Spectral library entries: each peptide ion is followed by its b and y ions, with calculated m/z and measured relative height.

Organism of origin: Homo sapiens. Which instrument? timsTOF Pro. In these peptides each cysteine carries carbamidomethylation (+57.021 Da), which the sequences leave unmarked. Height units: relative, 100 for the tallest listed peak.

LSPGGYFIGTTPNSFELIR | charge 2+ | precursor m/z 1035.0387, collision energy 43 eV
```
288.203 ... 23 [y2]
355.198 ... 16 [b4]
401.287 ... 25 [y3]
412.219 ... 18 [b5]
530.330 ... 15 [y4]
575.282 ... 51 [b6]
677.398 ... 19 [y5]
722.351 ... 86 [b7]
764.430 ... 10 [y6]
835.435 ... 85 [b8]
878.473 ... 15 [y7]
892.456 ... 31 [b9]
975.526 ... 100 [y8]
993.504 ... 21 [b10]
1076.573 ... 28 [y9]
1094.552 ... 11 [b11]
1177.621 ... 27 [y10]
1191.604 ... 17 [b12]
1234.643 ... 64 [y11]
1347.727 ... 19 [y12]
1494.795 ... 6 [y13]
1657.858 ... 6 [y14]
1668.790 ... 12 [b16]
```

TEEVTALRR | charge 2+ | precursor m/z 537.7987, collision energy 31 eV
```
231.098 ... 55 [b2]
360.140 ... 28 [b3]
459.209 ... 14 [b4]
515.341 ... 52 [y4]
616.389 ... 100 [y5]
715.457 ... 34 [y6]
744.377 ... 6 [b7]
844.500 ... 27 [y7]
900.479 ... 38 [b8]
```

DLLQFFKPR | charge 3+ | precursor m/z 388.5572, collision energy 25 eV
```
272.172 ... 54 [y2]
274.171 ... 33 [y4++]
347.705 ... 40 [y5++]
400.267 ... 30 [y3]
411.735 ... 19 [y6++]
468.277 ... 15 [y7++]
547.335 ... 96 [y4]
694.404 ... 100 [y5]
822.462 ... 21 [y6]
```

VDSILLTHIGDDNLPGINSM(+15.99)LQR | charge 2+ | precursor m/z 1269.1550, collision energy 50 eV
```
215.103 ... 55 [b2]
302.135 ... 58 [b3]
303.178 ... 47 [y2]
415.219 ... 42 [b4]
416.262 ... 38 [y3]
528.303 ... 99 [b5]
563.297 ... 26 [y4]
641.387 ... 36 [b6]
650.329 ... 80 [y5]
742.435 ... 8 [b7]
764.372 ... 60 [y6]
877.456 ... 34 [y7]
879.493 ... 82 [b8]
934.477 ... 31 [y8]
992.578 ... 100 [b9]
1031.530 ... 53 [y9]
1049.599 ... 14 [b10]
1144.614 ... 16 [y10]
1164.626 ... 51 [b11]
1258.657 ... 34 [y11]
1279.653 ... 31 [b12]
1373.684 ... 15 [y12]
1393.696 ... 7 [b13]
1488.711 ... 8 [y13]
1506.780 ... 16 [b14]
1545.733 ... 24 [y14]
1658.817 ... 7 [y15]
```

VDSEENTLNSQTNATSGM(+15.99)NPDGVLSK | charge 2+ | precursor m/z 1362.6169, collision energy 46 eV
```
347.229 ... 66 [y3]
503.319 ... 89 [y5]
560.220 ... 41 [b5]
674.263 ... 52 [b6]
715.398 ... 96 [y7]
775.310 ... 96 [b7]
829.441 ... 86 [y8]
888.395 ... 79 [b8]
1002.437 ... 46 [b9]
1033.498 ... 48 [y10]
1089.469 ... 41 [b10]
1120.530 ... 39 [y11]
1217.528 ... 66 [b11]
1221.578 ... 100 [y12]
1406.658 ... 50 [y14]
1507.706 ... 89 [y15]
1604.703 ... 54 [b15]
```

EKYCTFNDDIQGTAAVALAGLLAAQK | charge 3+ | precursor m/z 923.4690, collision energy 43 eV
```
258.145 ... 8 [b2]
275.171 ... 12 [y2]
346.208 ... 17 [y3]
386.240 ... 11 [y8++]
417.246 ... 33 [y4]
421.208 ... 17 [b3]
472.203 ... 7 [b7++]
527.835 ... 7 [y11++]
530.330 ... 20 [y5]
581.239 ... 11 [b4]
587.229 ... 16 [b9++]
643.414 ... 17 [y6]
682.286 ... 8 [b5]
700.435 ... 100 [y7]
707.801 ... 2 [b11++]
736.312 ... 12 [b12++]
771.472 ... 41 [y8]
786.835 ... 5 [b13++]
822.354 ... 8 [b14++]
829.355 ... 5 [b6]
857.872 ... 20 [b15++]
884.556 ... 42 [y9]
907.407 ... 4 [b16++]
942.925 ... 18 [b17++]
943.398 ... 10 [b7]
955.594 ... 32 [y10]
999.467 ... 14 [b18++]
1034.986 ... 10 [b19++]
1054.662 ... 11 [y11]
1058.425 ... 7 [b8]
1063.497 ... 6 [b20++]
1120.039 ... 7 [b21++]
1125.699 ... 6 [y12]
1173.452 ... 5 [b9]
1196.736 ... 2 [y13]
1212.099 ... 2 [b23++]
1286.536 ... 2 [b10]
1297.784 ... 4 [y14]
1354.805 ... 3 [y15]
1414.594 ... 9 [b11]
1572.663 ... 4 [b13]
```

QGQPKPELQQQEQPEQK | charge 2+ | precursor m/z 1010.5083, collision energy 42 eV
```
275.171 ... 100 [y2]
314.146 ... 99 [b3]
501.267 ... 61 [y4]
539.294 ... 47 [b5]
629.325 ... 31 [y5]
758.368 ... 69 [y6]
1134.590 ... 83 [b10]
1391.691 ... 13 [b12]
1481.723 ... 83 [y12]
```